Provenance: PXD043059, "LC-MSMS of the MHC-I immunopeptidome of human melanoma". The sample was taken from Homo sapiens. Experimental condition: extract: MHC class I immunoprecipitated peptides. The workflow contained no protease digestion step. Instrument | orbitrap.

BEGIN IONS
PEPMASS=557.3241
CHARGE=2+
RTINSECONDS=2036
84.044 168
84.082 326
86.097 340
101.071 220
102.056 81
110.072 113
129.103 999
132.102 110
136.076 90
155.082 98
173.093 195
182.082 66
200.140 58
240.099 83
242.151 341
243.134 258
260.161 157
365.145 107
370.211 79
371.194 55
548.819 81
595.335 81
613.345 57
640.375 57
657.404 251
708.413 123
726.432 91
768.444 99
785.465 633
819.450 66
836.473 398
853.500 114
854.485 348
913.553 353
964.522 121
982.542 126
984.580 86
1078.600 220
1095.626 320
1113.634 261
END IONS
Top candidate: EAKQRLQQL
Conf.: 99%
Molecular formula: C47H84N16O15; Precursor mass error: +3.1 ppm; Matched intensity: 70%; Bond coverage: 7 of 8; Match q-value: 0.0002; Species: Homo sapiens; Measured neutral mass: 1112.634 Da; Residues the ladder does not order: E1-A2
Explained peaks: y6 at 785.465, b7-H2O at 836.473, y7 at 913.553, b7 at 854.485, y2-H2O at 242.151, imm L/I at 86.097, imm K-NH3 at 84.082, parent at 1113.634, y2-NH3 at 243.134, y5 at 657.404, imm Q at 101.071, a2 at 173.093, imm E-H2O at 84.044, y2 at 260.161, b8 at 982.542, b6-H2O at 708.413, b8-H2O at 964.522, y1 at 132.102, y6-NH3 at 768.444, b6 at 726.432, b5-H2O at 595.335, a1 at 102.056, parent-NH3++ at 548.819, y3-H2O at 370.211, int(AK) at 200.140, b5 at 613.345, y5-NH3 at 640.375, y3-NH3 at 371.194